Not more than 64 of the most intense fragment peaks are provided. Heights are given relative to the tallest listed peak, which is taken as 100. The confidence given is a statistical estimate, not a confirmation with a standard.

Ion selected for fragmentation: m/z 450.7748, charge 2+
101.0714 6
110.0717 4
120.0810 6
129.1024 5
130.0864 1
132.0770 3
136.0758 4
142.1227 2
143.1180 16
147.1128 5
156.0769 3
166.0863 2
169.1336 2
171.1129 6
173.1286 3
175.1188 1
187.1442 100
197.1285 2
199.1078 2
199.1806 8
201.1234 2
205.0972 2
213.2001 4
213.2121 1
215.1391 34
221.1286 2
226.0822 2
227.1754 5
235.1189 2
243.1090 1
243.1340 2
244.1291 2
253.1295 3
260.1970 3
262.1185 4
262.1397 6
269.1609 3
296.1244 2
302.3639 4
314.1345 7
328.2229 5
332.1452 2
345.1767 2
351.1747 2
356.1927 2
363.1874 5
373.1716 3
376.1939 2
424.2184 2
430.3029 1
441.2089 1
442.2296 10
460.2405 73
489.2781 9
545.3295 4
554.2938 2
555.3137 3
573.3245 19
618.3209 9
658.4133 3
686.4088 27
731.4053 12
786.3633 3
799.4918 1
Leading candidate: TLIIPTDK [firm]
PTMs: none | Molecular formula: C41H73N9O13 | Share of listed intensity explained: 69% | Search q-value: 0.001 | Neutral mass: 899.535 Da
Fragment ions: 129.1024 is y1-H2O | 130.0864 is y1-NH3 | 147.1128 is y1 | 171.1129 is int. PT-CO | 187.1442 is a2 | 197.1285 is b2-H2O | 199.1078 is int. PT | 199.1806 is int. LI-CO | 215.1391 is b2 | 227.1754 is int. LI | 244.1291 is y2-H2O | 262.1397 is y2 | 296.1244 is int. PTD-H2O | 314.1345 is int. PTD | 328.2229 is b3 | 345.1767 is y3-H2O | 363.1874 is y3 | 442.2296 is y4-H2O | 460.2405 is y4 | 555.3137 is y5-H2O | 573.3245 is y5 | 686.4088 is y6 | 799.4918 is y7

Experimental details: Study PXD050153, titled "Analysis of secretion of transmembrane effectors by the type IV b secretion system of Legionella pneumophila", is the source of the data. The sample originates from Legionella pneumophila. Protein digestion was performed with trypsin. Acquisition details: instrument Q Exactive, fragmentation HCD.